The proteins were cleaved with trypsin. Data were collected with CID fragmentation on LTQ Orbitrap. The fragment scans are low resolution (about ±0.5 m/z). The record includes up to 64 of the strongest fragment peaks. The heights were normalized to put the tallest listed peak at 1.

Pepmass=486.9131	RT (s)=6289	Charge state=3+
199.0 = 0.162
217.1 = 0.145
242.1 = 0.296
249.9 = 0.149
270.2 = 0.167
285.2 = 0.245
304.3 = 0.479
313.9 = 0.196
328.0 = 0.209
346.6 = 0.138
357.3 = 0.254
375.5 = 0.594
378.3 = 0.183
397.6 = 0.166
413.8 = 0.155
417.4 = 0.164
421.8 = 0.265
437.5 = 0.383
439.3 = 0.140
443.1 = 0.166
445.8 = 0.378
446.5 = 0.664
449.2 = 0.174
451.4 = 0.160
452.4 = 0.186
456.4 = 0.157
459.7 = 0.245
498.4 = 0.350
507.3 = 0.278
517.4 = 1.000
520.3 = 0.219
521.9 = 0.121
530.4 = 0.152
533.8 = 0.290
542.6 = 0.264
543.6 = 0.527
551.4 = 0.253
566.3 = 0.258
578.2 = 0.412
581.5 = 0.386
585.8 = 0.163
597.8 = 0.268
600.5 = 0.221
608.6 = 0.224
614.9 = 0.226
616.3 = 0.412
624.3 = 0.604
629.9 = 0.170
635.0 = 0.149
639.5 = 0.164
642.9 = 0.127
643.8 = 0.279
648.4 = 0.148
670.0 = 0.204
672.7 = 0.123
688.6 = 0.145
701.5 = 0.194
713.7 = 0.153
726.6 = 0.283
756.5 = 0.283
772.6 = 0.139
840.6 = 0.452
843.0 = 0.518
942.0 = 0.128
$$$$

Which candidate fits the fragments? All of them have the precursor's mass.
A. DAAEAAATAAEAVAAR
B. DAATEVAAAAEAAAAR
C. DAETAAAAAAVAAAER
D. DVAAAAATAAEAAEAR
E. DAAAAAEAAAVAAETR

(C)

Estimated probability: 99%
Marked peaks: 304.3 (y2), 357.3 (y3-H2O), 375.5 (y3), 417.4 (b4), 446.5 (y4), 498.4 (b12-H2O++), 507.3 (b12++), 517.4 (y5), 521.9 (y12++), 578.2 (b14++), 616.3 (y6), 642.9 (b15++), 672.7 (y15++), 701.5 (b8), 772.6 (b9)